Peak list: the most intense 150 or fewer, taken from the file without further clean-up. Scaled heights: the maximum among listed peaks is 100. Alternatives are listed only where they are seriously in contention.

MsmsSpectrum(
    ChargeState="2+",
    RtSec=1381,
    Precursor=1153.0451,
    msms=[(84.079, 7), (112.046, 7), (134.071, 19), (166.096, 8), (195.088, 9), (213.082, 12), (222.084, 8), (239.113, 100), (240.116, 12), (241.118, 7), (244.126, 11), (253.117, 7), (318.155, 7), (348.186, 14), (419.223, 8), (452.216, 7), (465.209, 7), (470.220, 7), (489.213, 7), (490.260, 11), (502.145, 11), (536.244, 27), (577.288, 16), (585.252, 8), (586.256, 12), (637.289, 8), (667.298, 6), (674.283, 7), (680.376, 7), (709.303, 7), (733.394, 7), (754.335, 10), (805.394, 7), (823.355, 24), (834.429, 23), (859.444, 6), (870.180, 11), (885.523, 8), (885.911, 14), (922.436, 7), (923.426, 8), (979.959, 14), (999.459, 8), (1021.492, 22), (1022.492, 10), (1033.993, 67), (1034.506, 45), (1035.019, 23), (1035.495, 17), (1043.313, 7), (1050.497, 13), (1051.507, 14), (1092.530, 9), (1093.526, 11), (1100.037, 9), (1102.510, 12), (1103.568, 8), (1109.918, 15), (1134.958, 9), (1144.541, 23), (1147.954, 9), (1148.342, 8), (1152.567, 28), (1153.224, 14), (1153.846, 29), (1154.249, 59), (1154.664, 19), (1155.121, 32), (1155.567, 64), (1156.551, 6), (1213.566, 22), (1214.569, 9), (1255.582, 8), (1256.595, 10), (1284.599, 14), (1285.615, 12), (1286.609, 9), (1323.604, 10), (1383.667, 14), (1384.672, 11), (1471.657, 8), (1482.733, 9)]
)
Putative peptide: THPEATADVVAYTDTVGSAASNK
Probability: 99%
Also possible: none found
Calculated monoisotopic mass: 2304.0870 Da; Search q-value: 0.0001; Protein match: OmpA-like domain-containing protein (MEALZ_0586, G4SZZ3); Position in protein: 147-169; Observed mass: 2304.076 Da; Residues the ladder does not order: T1-H2, P3-E4, A7-D8, T13-D14, T15-G17, S21-K23
Annotation: 84.079: immonium K-17, 239.113: b2, 240.116: b2 iso1, 244.126: y2-17, 318.155: b3-18, 348.186: y3, 419.223: y4, 465.209: b4, 470.220: internal-PEATA, 490.260: y5, 536.244: b5, 577.288: y6, 585.252: internal-PEATAD, 637.289: b6, 823.355: b8, 834.429: y9, 1021.492: b10, 1022.492: b10 iso1, 1033.993: y21(2+), 1050.497: y11, 1051.507: y11 iso1, 1092.530: b11, 1093.526: y22-18(2+), 1144.541: prec-17(2+), 1213.566: y12, 1214.569: y12 iso1, 1255.582: b12, 1256.595: b12 iso1, 1284.599: y13, 1383.667: y14, 1384.672: y14 iso1, 1471.657: b14, 1482.733: y15

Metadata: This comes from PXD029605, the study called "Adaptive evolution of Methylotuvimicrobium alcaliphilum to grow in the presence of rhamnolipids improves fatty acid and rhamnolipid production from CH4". Organism: Methylotuvimicrobium alcaliphilum 20Z. Sample conditions: material: cells; medium: Pi medium with methane. Cleavage enzyme: trypsin. Run on 6550 iFunnel Q-TOF LC/MS.